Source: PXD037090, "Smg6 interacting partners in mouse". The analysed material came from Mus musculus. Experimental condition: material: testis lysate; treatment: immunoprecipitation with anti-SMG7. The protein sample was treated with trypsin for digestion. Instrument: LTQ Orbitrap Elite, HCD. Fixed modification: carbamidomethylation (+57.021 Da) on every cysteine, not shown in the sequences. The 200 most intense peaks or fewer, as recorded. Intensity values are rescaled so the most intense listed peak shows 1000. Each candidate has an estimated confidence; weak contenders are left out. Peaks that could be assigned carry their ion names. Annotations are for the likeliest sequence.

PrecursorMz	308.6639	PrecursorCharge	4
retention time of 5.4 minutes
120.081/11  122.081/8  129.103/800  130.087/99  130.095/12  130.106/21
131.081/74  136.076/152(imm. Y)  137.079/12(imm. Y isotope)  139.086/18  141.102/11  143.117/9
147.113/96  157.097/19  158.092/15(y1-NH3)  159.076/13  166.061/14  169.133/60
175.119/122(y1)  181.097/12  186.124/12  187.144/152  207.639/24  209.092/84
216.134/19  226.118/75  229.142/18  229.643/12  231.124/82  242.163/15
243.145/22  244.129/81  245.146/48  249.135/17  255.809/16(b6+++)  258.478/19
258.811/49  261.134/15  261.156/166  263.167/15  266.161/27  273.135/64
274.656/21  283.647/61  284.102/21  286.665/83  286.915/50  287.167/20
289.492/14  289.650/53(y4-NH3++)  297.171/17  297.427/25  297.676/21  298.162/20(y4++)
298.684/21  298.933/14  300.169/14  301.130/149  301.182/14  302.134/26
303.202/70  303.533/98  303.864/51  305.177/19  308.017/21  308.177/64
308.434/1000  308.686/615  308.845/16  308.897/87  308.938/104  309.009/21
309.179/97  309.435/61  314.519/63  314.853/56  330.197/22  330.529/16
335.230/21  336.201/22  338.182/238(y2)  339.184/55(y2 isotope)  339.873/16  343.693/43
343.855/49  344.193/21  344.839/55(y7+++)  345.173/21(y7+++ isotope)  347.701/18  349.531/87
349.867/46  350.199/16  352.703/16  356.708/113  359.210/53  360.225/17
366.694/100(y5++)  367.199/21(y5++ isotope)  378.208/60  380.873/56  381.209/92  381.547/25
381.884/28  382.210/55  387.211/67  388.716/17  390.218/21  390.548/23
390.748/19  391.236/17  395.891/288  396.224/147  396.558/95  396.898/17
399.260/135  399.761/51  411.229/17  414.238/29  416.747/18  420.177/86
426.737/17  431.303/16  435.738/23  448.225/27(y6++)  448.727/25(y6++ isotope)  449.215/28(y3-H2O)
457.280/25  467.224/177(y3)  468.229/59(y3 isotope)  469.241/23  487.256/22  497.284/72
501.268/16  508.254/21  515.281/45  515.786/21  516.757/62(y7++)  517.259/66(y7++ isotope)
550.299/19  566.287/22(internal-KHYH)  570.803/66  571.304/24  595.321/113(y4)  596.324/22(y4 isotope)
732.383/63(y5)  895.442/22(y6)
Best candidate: AKHYHKEYR
Posterior probability: 0.99
Modified residues: none
Elemental formula: C56H82N18O14
Error: +0.6 ppm
Matched intensity: 17%
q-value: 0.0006
Protein: Large ribosomal subunit protein uL30 (Rpl7, P14148)
Neutral mass: 1230.626 Da
Residues the ladder does not order: A1-K2